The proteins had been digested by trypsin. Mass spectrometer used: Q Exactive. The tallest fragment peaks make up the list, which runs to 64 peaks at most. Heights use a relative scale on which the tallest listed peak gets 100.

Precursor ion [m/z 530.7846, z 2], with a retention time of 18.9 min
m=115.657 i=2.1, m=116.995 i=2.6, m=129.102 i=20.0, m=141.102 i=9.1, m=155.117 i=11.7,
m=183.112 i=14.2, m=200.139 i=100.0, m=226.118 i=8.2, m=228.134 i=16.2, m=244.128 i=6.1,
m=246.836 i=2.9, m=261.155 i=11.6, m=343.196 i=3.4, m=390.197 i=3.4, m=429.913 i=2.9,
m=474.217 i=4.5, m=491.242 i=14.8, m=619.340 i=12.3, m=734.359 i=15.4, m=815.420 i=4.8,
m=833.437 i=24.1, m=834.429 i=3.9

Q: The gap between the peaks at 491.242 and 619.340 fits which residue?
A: The observed gap, 128.098, agrees with the residue mass of lysine (K), 128.095.

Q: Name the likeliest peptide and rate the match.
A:
1) NIVDKTENK (very strong, 99%)

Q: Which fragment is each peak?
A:
y2 261.155
y3 390.197
y4 491.242
y5 619.340
y6 734.359
y7 833.437
b2 228.134
y1-H2O 129.102
y2-NH3 244.128
y4-NH3 474.217
y7-H2O 815.420
a2 200.139
int VDK 343.196

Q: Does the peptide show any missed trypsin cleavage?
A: Yes: after K5 (1 in all).

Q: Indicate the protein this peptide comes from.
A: Sodium/glutamate symporter (HMPREF9195_01427, A0AA87NRC1, Treponema medium), residues 265 to 273.